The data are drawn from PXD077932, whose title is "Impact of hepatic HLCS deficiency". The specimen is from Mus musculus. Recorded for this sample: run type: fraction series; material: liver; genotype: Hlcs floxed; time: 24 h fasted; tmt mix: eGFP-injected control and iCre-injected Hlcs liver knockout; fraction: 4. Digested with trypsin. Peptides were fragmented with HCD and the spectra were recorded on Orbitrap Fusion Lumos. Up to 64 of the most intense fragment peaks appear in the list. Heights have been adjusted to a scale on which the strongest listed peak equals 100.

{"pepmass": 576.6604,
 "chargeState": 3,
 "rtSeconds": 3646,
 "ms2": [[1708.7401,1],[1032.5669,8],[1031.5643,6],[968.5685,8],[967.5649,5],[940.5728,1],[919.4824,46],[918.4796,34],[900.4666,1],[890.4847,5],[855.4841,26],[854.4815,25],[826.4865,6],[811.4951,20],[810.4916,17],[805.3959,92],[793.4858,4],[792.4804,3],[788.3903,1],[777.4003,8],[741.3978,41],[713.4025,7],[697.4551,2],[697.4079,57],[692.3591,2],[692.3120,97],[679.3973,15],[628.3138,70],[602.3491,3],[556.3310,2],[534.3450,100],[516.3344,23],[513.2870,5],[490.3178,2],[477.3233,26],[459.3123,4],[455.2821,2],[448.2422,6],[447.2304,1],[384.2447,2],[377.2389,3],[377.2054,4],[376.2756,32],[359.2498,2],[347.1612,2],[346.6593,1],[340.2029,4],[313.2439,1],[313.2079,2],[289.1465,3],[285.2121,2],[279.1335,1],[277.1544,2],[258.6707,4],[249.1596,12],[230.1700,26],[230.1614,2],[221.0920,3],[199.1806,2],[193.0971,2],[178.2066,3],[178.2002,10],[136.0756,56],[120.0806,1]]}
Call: [TMT6plex]-M[Oxidation]AEDLILYGTK[TMT6plex]
Conf.: 0.99
Other contenders: none
Modified residues: a TMT 6/10/11-plex tag on the N-terminus, oxidation on M1 and a TMT 6/10/11-plex tag on K11
Elemental formula: C72[13C]8H132N14[15N]2O23S
Calculated monoisotopic mass: 1726.9581 Da
Mass error: +0.7 ppm
Share of listed intensity explained: 85%
Backbone bonds with an ion: 9 of 10
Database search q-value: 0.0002
Protein match: Argininosuccinate lyase (Asl, Q91YI0)
Protein positions: 256-266
Species: Mus musculus
Order not shown by the fragments: E3-D4
Assigned peaks:
136.0756 imm Y
193.0971 int(YG-CO)
221.0920 int(YG)
230.1614 y2-H2O^2+
230.1700 tag ion
249.1596 int(LY-CO)
258.6707 y3-H2O^2+
277.1544 int(LY)
340.2029 y4-H2O^2+
359.2498 y1-NH3
376.2756 y1
377.2054 b1
384.2447 b2-CH4SO
448.2422 b2
459.3123 y2-H2O
477.3233 y2
513.2870 b3-CH4SO
516.3344 y3-H2O
534.3450 y3
628.3138 b4-CH4SO
679.3973 y4-H2O
692.3120 b4
697.4079 y4
741.3978 b5-CH4SO
777.4003 a5
792.4804 y5-H2O
805.3959 b5
810.4916 y5
854.4815 b6-CH4SO
855.4841 b6-CH4SO isotope
890.4847 a6
900.4666 b6-H2O
918.4796 b6
967.5649 b7-CH4SO
1031.5643 b7